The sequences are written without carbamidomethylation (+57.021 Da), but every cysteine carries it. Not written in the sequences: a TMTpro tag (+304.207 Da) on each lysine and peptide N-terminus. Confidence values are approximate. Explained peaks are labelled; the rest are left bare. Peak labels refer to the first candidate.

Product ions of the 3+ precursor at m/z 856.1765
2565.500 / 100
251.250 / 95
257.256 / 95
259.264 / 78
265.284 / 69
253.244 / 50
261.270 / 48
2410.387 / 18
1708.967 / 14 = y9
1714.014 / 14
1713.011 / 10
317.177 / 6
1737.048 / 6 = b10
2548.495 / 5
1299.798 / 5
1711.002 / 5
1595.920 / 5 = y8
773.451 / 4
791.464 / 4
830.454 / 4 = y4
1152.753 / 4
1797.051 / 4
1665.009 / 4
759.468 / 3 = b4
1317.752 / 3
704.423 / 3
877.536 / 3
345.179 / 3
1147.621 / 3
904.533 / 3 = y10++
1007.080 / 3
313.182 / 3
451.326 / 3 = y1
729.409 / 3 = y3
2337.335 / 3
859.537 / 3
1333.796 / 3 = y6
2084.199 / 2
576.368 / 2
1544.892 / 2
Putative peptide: LNNLVLFDKATYDK
Match probability: 0.90
PTMs: only the fixed ones | Theoretical neutral mass: 2565.4988 Da | Precursor error: +3.4 ppm | Share of listed intensity explained: 6% | Backbone bonds with an ion: 7 of 13 | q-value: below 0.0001 | Observed mass: 2565.508 Da | Residues the ladder does not order: L1-L4, F7-D8, K9-A10, Y12-D13
Likely also present: SALQSINEWASQTTDGKLPEVTK, charge 4, m/z 854.73; its peaks: b3 576.368, b4 704.423, y5 877.536, b8 1147.621, y11 1797.051

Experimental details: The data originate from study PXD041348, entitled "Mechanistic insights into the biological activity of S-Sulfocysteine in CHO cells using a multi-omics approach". The sample derives from Cricetulus griseus. The digesting enzyme was trypsin. Spectra were acquired on timsTOF Pro.